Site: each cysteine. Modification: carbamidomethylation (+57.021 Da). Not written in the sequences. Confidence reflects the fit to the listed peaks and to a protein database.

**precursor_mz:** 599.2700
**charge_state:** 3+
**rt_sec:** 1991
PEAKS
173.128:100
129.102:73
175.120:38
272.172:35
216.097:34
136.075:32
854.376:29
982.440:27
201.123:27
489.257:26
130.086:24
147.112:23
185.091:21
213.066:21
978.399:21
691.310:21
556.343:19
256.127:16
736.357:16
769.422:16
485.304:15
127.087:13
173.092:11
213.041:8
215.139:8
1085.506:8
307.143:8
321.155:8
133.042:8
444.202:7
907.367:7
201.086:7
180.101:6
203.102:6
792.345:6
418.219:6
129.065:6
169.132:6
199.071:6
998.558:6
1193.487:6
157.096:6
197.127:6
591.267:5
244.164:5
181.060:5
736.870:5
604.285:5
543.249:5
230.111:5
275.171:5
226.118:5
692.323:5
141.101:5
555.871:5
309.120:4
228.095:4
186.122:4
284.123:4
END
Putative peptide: SLTTAESQADNSFHCK
Probability correct: 0.99
Other contenders: none close
Modifications: only the fixed ones
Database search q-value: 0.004
Protein match: RanBP-type and C3HC4-type zinc finger-containing protein 1 (DPMN_174293, A0A9D4E611)
Position in protein: 868-883
What each peak is: 129.102 y1-H2O; 130.086 y1-NH3; 133.042 imm C(cam); 147.112 y1; 173.128 a2; 201.123 b2; 307.143 y2; 444.202 y3; 591.267 y4; 792.345 y6; 907.367 y7; 978.399 y8; 1193.487 y10

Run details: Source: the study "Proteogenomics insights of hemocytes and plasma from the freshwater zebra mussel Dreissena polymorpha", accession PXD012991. Organism of origin: Dreissena polymorpha. Protein digestion was performed with trypsin. Spectra from Q Exactive.